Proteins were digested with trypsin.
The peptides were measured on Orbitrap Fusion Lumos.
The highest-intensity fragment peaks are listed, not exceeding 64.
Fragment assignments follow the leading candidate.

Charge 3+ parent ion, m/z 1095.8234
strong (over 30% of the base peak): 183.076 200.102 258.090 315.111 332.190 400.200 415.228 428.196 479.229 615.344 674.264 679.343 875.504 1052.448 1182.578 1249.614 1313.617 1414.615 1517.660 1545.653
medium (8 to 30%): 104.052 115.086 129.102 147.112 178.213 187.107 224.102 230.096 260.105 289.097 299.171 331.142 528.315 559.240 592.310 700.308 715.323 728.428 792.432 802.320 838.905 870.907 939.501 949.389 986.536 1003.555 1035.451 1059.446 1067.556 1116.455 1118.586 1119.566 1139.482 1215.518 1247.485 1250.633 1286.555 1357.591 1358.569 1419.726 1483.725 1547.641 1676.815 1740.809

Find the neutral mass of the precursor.
3284.448 Da, calculated as (m/z − 1.00728) × 3.

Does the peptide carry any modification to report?
Yes. What should be reported: carbamidomethylation on C4, carbamidomethylation on C16 and oxidation on M26.

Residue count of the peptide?
It has 29 residues.

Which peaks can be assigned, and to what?
104.052 = immonium M, 129.102 = y1-H2O, 147.112 = y1, 183.076 = b2-NH3, 200.102 = b2, 230.096 = internal PC[+57.0215]-CO, 258.090 = internal PC[+57.0215], 260.105 = internal VC[+57.0215], 289.097 = internal C[+57.0215]Q, 299.171 = b3, 315.111 = internal PC[+57.0215]G, 331.142 = internal C[+57.0215]GI, 332.190 = y3, 415.228 = y4-CH4SO, 428.196 = internal PC[+57.0215]GI, 479.229 = y4, 528.315 = y5-CH4SO, 592.310 = y5, 615.344 = y6-CH4SO, 674.264 = internal PC[+57.0215]GIMD, 679.343 = y6, 715.323 = b6, 728.428 = y7-CH4SO, 792.432 = y7, 838.905 = y15-CH4SO^2, 870.907 = y15^2, 939.501 = y8, 1003.555 = y9-CH4SO, 1052.448 = b9, 1067.556 = y9, 1118.586 = y10-CH4SO, 1139.482 = b10, 1182.578 = y10, 1249.614 = y11-CH4SO, 1286.555 = b11, 1313.617 = y11, 1357.591 = b12, 1414.615 = b13, 1419.726 = y13-CH4SO, 1483.725 = y13, 1517.660 = a14, 1545.653 = b14, 1676.815 = y15-CH4SO, 1740.809 = y15

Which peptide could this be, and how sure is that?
{"AQVC[+57.0215]QQAEHSFAGMPC[+57.0215]GIMDQFISLM[+15.9949]GQK": "firm"}